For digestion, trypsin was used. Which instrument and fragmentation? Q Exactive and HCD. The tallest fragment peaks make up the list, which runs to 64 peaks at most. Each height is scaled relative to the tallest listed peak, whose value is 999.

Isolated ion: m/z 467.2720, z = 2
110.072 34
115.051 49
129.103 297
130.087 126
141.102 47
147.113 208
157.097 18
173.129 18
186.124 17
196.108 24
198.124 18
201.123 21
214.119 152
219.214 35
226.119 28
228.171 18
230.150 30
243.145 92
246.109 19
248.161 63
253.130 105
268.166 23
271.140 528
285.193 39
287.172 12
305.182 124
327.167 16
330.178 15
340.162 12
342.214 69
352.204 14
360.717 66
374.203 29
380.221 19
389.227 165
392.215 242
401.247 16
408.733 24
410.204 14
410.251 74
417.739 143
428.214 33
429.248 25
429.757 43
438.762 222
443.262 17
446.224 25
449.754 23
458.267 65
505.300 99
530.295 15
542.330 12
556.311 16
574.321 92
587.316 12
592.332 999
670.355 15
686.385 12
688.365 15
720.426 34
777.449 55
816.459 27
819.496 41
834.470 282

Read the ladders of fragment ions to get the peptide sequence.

The 2+ precursor ion, m/z 467.2720, has neutral mass 932.529 Da.

y-ion ladder, read starting at the C-terminus, from H2O plus a proton (19.018):
y1 147.113: +128.095 = K
y2 248.161: +101.048 = T
y3 305.182: +57.021 = G
y4 392.215: +87.033 = S
y5 505.300: +113.085 = L/I
y6 592.332: +87.032 = S
y? 834.470: +242.138 = possibly E + L/I, or K + N
End of the y ladder to MH+: 99.07 = V

Stepping through the b ions from the N-terminus, beginning from a proton (1.007):
b? 342.214: +341.207 = an unassigned stretch
b? 429.248: +87.034 = S
b? 542.330: +113.082 = L/I
b? 686.385: +144.055 = possibly G + S
Gap from the last b ion to MH+ - H2O: 229.14 = possibly K + T

Together the steps give V[gap 242.138]SLSGTK, with each open stretch written as its mass. L = Leu or Ile.

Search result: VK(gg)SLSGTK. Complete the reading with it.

Gap 242.138 -> K(gg) (242.138)
Calculated mass 932.529 Da; observed 932.529 Da.

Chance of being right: 99%
Marked peaks: 147.113 y1, 248.161 y2, 305.182 y3, 392.215 y4, 505.300 y5, 592.332 y6, 834.470 y7, 417.739 y7²⁺, 342.214 b2, 429.248 b3, 542.330 b4, 686.385 b6, 129.103 y1-H2O, 130.087 y1-NH3, 230.150 y2-H2O, 287.172 y3-H2O, 374.203 y4-H2O, 574.321 y6-H2O, 816.459 y7-H2O, 408.733 y7-H2O²⁺, 458.267 precursor-H2O²⁺, 173.129 int. SL-CO, 201.123 int. SL, 246.109 int. SGT, 330.178 int. K(gg)S, 443.262 int. K(gg)SL, 530.295 int. K(gg)SLS